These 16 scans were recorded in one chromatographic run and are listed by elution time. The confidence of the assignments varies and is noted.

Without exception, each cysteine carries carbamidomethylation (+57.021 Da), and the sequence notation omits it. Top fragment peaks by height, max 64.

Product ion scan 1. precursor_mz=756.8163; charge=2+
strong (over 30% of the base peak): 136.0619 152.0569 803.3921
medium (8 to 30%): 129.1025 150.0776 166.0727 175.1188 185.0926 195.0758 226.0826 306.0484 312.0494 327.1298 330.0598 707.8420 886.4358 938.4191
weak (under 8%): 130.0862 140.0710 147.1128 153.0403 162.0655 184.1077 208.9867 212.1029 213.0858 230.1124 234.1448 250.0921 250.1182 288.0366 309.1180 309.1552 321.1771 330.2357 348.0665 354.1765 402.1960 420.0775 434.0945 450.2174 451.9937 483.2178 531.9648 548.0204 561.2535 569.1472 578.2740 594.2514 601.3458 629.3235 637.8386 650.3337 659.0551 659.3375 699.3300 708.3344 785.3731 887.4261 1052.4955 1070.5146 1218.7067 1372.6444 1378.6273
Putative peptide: QTDPST(+79.97)PQQESSK - 0.85; else QTDPS(+79.97)TPQQESSK - 0.15
Positional isomers that this scan does not fully resolve.
Neutral mass: 1511.618 Da
What each peak is for the leading candidate:
129.1025 → y1-H2O
130.0862 → y1-NH3
147.1128 → y1
212.1029 → b2-H2O
213.0858 → b2-NH3
230.1124 → b2
234.1448 → y2
321.1771 → y3
327.1298 → b3-H2O
354.1765 → int(PQQ)
402.1960 → y7 2+
450.2174 → y4
483.2178 → int(PQQE)
561.2535 → y5-NH3
578.2740 → y5
785.3731 → y7-H2O
803.3921 → y7
886.4358 → y8-H3PO4
1070.5146 → y10-H3PO4

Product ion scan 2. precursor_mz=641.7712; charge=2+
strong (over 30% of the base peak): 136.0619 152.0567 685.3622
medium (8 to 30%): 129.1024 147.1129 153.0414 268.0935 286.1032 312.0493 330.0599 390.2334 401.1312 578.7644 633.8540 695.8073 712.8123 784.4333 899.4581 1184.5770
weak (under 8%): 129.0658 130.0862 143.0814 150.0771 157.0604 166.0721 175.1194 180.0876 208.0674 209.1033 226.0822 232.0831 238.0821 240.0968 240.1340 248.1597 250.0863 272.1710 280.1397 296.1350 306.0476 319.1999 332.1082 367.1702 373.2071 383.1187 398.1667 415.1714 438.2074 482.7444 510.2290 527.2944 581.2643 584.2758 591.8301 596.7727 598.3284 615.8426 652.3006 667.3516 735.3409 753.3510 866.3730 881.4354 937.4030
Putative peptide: S(+79.97)SEDVSAHAATK - 0.70; else SS(+79.97)EDVSAHAATK - 0.30
Positional isomers that this scan does not fully resolve.
Neutral mass: 1281.528 Da
What each peak is for the leading candidate:
129.1024 → y1-H2O
130.0862 → y1-NH3
147.1129 → y1
157.0604 → b2-H3PO4
248.1597 → y2
280.1397 → int(AHA)
286.1032 → b3-H3PO4
296.1350 → int(SAH)
319.1999 → y3
332.1082 → int(SED)
367.1702 → int(SAHA)
373.2071 → y4-NH3
390.2334 → y4
398.1667 → b8-H3PO4 2+
401.1312 → b4-H3PO4
527.2944 → y5
598.3284 → y6
667.3516 → y7-H2O
685.3622 → y7
784.4333 → y8
866.3730 → b9-H3PO4
881.4354 → y9-H2O
899.4581 → y9
937.4030 → b10-H3PO4

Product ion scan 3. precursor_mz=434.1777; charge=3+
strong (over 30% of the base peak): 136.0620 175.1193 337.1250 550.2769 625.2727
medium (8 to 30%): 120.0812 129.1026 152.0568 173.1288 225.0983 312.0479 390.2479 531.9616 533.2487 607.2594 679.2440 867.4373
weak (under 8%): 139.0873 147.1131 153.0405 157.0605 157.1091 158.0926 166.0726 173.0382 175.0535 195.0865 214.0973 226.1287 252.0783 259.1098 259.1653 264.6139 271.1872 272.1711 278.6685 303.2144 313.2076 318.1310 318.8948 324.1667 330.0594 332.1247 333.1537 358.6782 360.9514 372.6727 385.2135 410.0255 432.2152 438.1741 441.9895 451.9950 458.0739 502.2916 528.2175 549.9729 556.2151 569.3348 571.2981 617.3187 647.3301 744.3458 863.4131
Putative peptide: HSDFS(+79.97)PCSKR - 0.99
Neutral mass: 1299.511 Da
What each peak is:
120.0812 → immonium F
157.1091 → y1-H2O
158.0926 → y1-NH3
175.1193 → y1
225.0983 → b2
303.2144 → y2
324.1667 → y5 2+
358.6782 → y6-H3PO4 2+
390.2479 → y3
432.2152 → y7-H3PO4 2+
533.2487 → y4-NH3
550.2769 → y4
556.2151 → b5-H3PO4
647.3301 → y5
863.4131 → y7-H3PO4

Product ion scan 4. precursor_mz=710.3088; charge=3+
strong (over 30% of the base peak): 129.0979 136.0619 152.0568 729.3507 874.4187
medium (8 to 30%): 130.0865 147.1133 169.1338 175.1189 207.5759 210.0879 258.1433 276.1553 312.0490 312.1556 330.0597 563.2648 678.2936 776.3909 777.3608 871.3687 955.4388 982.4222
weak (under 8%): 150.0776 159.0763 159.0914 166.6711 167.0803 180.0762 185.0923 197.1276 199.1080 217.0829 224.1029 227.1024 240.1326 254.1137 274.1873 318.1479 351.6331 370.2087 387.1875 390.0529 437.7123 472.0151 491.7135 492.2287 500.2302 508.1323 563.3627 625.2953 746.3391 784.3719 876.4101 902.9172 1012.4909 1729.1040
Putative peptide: ASS(+79.97)PSGKMDGEKPVDASEEK - 0.70; else ASSPS(+79.97)GKMDGEKPVDASEEK - 0.20; else none of these - 0.10
Positional isomers that this scan does not fully resolve.
Neutral mass: 2127.905 Da
What each peak is for the leading candidate:
130.0865 → y1-NH3
147.1133 → y1
159.0763 → b2
258.1433 → y2-H2O
276.1553 → y2
312.1556 → int(PVD)
370.2087 → int(PSGK)
387.1875 → y3-H2O
437.7123 → y8 2+
492.2287 → y4
563.2648 → y5
678.2936 → y6
777.3608 → y7
874.4187 → y8

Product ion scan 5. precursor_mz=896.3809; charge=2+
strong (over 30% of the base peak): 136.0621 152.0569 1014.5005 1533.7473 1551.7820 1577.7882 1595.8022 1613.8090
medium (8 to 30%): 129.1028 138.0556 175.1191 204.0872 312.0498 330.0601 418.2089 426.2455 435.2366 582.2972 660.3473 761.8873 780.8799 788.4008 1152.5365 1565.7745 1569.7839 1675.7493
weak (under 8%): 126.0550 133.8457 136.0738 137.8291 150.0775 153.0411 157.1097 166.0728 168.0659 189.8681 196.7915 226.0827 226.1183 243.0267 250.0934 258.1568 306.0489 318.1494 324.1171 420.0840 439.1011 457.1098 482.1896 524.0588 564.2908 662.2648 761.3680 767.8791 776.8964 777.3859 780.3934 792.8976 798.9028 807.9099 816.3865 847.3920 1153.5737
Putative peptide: RTS(+79.97)VSS(+79.97)PEQPQPYR - 0.80; else RTSVS(+79.97)S(+79.97)PEQPQPYR - 0.10; else RT(+79.97)SVSS(+79.97)PEQPQPYR - 0.05
Positional isomers that this scan does not fully resolve.
Neutral mass: 1790.747 Da
What each peak is for the leading candidate:
136.0738 → immonium Y
157.1097 → y1-H2O
175.1191 → y1
258.1568 → b2
418.2089 → y3-NH3
426.2455 → b4-H3PO4
435.2366 → y3
660.3473 → y5
788.4008 → y6
847.3920 → parent-H3PO4 2+
1014.5005 → y8

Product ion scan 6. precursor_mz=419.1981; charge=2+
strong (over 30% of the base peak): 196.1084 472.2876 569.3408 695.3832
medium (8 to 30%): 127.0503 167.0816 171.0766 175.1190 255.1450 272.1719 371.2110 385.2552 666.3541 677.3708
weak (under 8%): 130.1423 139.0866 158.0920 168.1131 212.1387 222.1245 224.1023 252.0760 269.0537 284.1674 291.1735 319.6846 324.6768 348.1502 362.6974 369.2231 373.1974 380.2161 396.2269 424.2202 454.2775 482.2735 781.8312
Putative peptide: TS(+79.97)PSLPR - 0.98
Neutral mass: 836.382 Da
What each peak is:
158.0920 → y1-NH3
171.0766 → b2-H3PO4
175.1190 → y1
255.1450 → y2-NH3
269.0537 → b2
272.1719 → y2
319.6846 → y6-H3PO4 2+
385.2552 → y3
454.2775 → y4-H2O
472.2876 → y4
569.3408 → y5

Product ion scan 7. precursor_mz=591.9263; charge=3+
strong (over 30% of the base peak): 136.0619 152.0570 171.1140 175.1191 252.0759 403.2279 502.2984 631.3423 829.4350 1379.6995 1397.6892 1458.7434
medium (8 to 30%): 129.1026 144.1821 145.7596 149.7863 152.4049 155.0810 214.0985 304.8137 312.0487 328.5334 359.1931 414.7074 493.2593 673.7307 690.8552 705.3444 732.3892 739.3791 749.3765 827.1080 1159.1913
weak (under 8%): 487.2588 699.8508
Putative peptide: T(+79.97)PGSRQAS(+79.97)PTEVVER - 0.80; else T(+79.97)PGS(+79.97)RQASPTEVVER - 0.10; else TPGS(+79.97)RQAS(+79.97)PTEVVER - 0.10
Positional isomers that this scan does not fully resolve.
Neutral mass: 1772.757 Da
What each peak is for the leading candidate:
175.1191 → y1
403.2279 → y3
502.2984 → y4
631.3423 → y5
732.3892 → y6
829.4350 → y7

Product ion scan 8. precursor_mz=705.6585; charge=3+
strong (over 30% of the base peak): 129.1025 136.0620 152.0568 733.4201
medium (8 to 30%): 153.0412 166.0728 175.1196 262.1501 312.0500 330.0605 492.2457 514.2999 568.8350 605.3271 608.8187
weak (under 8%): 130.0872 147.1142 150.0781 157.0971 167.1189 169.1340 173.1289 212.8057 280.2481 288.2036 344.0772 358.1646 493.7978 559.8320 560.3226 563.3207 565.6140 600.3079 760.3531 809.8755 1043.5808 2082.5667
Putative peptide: KMNDSNS(+79.97)SGAGGPVKITESR - 0.30; else KMNDSNSS(+79.97)GAGGPVKITESR - 0.30; else KMNDS(+79.97)NSSGAGGPVKITESR - 0.30
Positional isomers that this scan does not fully resolve.
Neutral mass: 2113.954 Da
What each peak is for the leading candidate:
175.1196 → y1
262.1501 → y2
492.2457 → y4
605.3271 → y5
733.4201 → y6
1043.5808 → y10

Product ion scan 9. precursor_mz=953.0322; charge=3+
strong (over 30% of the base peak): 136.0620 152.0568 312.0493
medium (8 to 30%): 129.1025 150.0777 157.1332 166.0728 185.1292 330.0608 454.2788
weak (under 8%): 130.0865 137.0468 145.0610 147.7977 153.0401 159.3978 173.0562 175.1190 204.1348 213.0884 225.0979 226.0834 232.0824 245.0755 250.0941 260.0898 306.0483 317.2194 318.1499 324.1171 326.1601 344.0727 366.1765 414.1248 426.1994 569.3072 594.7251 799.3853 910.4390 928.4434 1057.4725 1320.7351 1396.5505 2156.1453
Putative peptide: LAS(+79.97)GDGDEEQDEETEDEETEDHLGK - 0.60; else LASGDGDEEQDEET(+79.97)EDEETEDHLGK - 0.30
Positional isomers that this scan does not fully resolve.
Neutral mass: 2856.075 Da
What each peak is for the leading candidate:
129.1025 → y1-H2O
130.0865 → y1-NH3
157.1332 → a2
185.1292 → b2
204.1348 → y2
317.2194 → y3
426.1994 → b5-H3PO4
454.2788 → y4
569.3072 → y5
928.4434 → y8

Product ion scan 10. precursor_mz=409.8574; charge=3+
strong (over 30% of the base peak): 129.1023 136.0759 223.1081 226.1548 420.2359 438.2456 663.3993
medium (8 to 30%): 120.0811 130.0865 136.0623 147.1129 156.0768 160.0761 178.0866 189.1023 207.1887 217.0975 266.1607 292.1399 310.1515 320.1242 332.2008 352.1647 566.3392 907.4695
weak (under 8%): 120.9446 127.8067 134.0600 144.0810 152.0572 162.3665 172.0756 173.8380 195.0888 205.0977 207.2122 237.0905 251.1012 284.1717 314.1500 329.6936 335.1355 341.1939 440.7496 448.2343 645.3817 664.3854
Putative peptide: SYS(+79.97)FPKPGHK - 0.90; else S(+79.97)YSFPKPGHK - 0.10
Positional isomers that this scan does not fully resolve.
Neutral mass: 1226.550 Da
What each peak is for the leading candidate:
120.0811 → immonium F
129.1023 → y1-H2O
130.0865 → y1-NH3
136.0759 → immonium Y
147.1129 → y1
195.0888 → int(GH)
223.1081 → a2
226.1548 → int(PK)
251.1012 → b2
266.1607 → y2-H2O
284.1717 → y2
292.1399 → int(PGH)
320.1242 → b3-H3PO4
332.2008 → y6 2+
341.1939 → y3
420.2359 → y4-H2O
438.2456 → y4
566.3392 → y5
663.3993 → y6

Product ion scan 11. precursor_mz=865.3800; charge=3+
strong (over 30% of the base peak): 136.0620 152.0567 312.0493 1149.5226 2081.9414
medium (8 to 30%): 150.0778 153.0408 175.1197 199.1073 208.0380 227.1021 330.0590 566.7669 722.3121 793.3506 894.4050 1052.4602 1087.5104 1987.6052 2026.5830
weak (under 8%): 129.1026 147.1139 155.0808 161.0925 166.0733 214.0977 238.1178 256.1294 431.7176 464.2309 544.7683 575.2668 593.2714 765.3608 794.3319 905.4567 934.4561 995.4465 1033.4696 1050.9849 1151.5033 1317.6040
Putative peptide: TSPEPQRENAS(+79.97)PAPGTTAEEAMSR - 0.50; else TS(+79.97)PEPQRENASPAPGTTAEEAMSR - 0.30; else T(+79.97)SPEPQRENASPAPGTTAEEAMSR - 0.10
Positional isomers that this scan does not fully resolve.
Neutral mass: 2593.118 Da
What each peak is for the leading candidate:
161.0925 → a2
175.1197 → y1
238.1178 → int(PGT-H2O)
256.1294 → int(PGT)
464.2309 → y4
575.2668 → y11 2+
593.2714 → y5
722.3121 → y6
793.3506 → y7
894.4050 → y8
995.4465 → y9
1052.4602 → y10
1149.5226 → y11
1317.6040 → y13
2081.9414 → y20-H3PO4

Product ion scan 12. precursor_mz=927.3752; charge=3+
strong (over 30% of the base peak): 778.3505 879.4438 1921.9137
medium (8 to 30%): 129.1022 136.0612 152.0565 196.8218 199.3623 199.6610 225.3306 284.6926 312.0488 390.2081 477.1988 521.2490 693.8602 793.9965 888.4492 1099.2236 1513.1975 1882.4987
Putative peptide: KLS(+79.97)SNCSGVEGDVTDEDEGAEMSQR - 0.20; else KLSS(+79.97)NCSGVEGDVTDEDEGAEMSQR - 0.15; else KLSSNCS(+79.97)GVEGDVTDEDEGAEMSQR - 0.15; else KLSSNCSGVEGDVT(+79.97)DEDEGAEMSQR - 0.10; else none of these - 0.40
Positional isomers that this scan does not fully resolve.
Neutral mass: 2779.104 Da
What each peak is for the leading candidate:
390.2081 → y3
521.2490 → y4
778.3505 → y7

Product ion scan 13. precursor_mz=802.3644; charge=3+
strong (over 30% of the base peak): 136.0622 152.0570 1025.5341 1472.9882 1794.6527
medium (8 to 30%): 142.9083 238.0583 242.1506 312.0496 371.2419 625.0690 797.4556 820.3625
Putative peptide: LQEEVPS(+79.97)EEQMPQEKGDVPR - 0.60; else none of these - 0.40
Neutral mass: 2404.071 Da
What each peak is:
242.1506 → b2
371.2419 → y3
1025.5341 → y9

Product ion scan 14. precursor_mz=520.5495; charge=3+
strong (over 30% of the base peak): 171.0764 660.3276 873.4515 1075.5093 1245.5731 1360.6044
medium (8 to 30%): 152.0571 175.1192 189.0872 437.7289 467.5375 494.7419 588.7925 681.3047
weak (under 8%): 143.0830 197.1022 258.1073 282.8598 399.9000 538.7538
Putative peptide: TDS(+79.97)TSDGRPAWMR - 0.45; else T(+79.97)DSTSDGRPAWMR - 0.40; else TDST(+79.97)SDGRPAWMR - 0.10
Positional isomers that this scan does not fully resolve.
Neutral mass: 1558.627 Da
What each peak is for the leading candidate:
175.1192 → y1
189.0872 → a2
494.7419 → y8 2+
660.3276 → y5
873.4515 → y7
1075.5093 → y9
1245.5731 → y11-H3PO4
1360.6044 → y12-H3PO4

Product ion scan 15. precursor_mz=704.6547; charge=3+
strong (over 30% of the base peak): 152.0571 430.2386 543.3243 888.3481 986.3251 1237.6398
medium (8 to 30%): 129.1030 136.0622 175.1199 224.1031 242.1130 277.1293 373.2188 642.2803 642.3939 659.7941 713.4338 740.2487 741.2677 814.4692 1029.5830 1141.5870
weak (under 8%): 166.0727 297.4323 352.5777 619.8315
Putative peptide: SRS(+79.97)DVDMDPGSATAVLGPTR - 0.60; else S(+79.97)RSDVDMDPGSATAVLGPTR - 0.40
Positional isomers that this scan does not fully resolve.
Neutral mass: 2110.942 Da
What each peak is for the leading candidate:
175.1199 → y1
224.1031 → int(PGS-H2O)
242.1130 → int(PGS)
373.2188 → y3
430.2386 → y4
543.3243 → y5
642.2803 → b6-H3PO4
642.3939 → y6
713.4338 → y7
740.2487 → b6
814.4692 → y8
888.3481 → b8-H3PO4
986.3251 → b8
1029.5830 → y11

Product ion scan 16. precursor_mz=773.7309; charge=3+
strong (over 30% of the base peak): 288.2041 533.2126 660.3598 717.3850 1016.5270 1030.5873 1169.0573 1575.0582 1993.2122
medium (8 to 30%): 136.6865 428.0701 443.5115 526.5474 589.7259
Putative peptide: TVIRLPSGSGPAS(+79.97)PTTGSAVDIR - 0.30; else T(+79.97)VIRLPSGSGPASPTTGSAVDIR - 0.10; else TVIRLPSGS(+79.97)GPASPTTGSAVDIR - 0.10; else TVIRLPS(+79.97)GSGPASPTTGSAVDIR - 0.05; else none of these - 0.45
Positional isomers that this scan does not fully resolve.
Neutral mass: 2318.171 Da
What each peak is for the leading candidate:
288.2041 → y2
660.3598 → y6
717.3850 → y7
1016.5270 → y10

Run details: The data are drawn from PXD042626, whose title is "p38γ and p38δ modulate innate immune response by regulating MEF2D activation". Taxonomy: Mus musculus. The study asks which substrates the alternative p38 kinases p38γ and p38δ phosphorylate in LPS-stimulated macrophages, using mice expressing kinase-inactive p38γ and lacking p38δ (KIKO), double knockout mice and wild type. Peritoneal macrophages, unstimulated or LPS-stimulated, were compared by phosphoproteomics in triplicate. The protein sample was treated with trypsin for digestion. Instrument of acquisition: Q Exactive HF.